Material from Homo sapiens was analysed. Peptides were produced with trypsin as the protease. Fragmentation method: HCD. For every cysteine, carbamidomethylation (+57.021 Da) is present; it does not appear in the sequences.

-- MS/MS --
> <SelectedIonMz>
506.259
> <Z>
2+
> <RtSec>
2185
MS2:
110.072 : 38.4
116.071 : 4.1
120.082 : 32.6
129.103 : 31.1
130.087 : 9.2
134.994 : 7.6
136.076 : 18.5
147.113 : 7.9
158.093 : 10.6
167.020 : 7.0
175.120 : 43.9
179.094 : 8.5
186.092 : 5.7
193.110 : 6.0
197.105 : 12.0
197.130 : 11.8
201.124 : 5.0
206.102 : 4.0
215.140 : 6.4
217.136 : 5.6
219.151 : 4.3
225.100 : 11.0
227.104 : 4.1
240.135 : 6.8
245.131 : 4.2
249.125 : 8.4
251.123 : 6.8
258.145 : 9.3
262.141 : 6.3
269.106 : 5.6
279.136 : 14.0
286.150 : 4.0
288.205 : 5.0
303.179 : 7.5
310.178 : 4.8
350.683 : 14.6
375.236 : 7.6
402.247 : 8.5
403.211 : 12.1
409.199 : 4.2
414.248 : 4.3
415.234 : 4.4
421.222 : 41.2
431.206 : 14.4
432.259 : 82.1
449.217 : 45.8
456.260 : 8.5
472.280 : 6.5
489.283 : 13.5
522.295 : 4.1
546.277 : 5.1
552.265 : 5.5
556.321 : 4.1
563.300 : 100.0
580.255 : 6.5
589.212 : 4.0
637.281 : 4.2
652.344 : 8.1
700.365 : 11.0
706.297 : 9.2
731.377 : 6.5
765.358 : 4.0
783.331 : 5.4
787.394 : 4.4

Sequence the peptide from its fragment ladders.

Precursor at m/z 506.259 and 2+, hence neutral mass 1010.503 Da.

y series (read from the C-terminus; start 19.018, water plus a proton):
y1 175.120: +156.102 = R
y2 288.205: +113.085 = L/I
y3 375.236: +87.031 = S
y4 432.259: +57.023 = G
y5 563.300: +131.041 = M
y6 700.365: +137.065 = H
y7 787.394: +87.029 = S
From the final y ion to the full peptide (MH+): 224.12 = a gap of unknown composition

b ions read from the N-terminal end; the starting point is a proton (1.007):
b? 449.217: +448.210 = a gap of unknown composition
b? 580.255: +131.038 = M
b? 637.281: +57.026 = G
What remains between the final b ion and the whole peptide (MH+, less water)? 356.22 = a gap of unknown composition

Combined: {224.12}SHMGSLR. These steps give only the mass of each gap. Each L may be isoleucine.

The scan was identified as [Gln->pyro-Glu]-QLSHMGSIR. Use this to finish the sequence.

[Gln->pyro-Glu]-QL weighs 224.116, for the gap of 224.12.
Its calculated mass is 1010.497 Da, and the precursor gives 1010.503.

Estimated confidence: 0.99
Ion assignments: 110.072 imm. H | 158.093 y1-NH3 | 175.120 y1 | 197.105 int(SH-CO) | 197.130 a2 | 201.124 int(LS) | 225.100 int(SH) | 240.135 int(GSI-H2O) | 258.145 int(GSI) | 269.106 int(HM) | 288.205 y2 | 350.683 y6 2+ | 375.236 y3 | 414.248 y4-H2O | 415.234 y4-NH3 | 421.222 a4 | 431.206 b4-H2O | 432.259 y4 | 449.217 b4 | 546.277 y5-NH3 | 552.265 a5 | 563.300 y5 | 580.255 b5 | 637.281 b6 | 700.365 y6 | 706.297 b7-H2O | 787.394 y7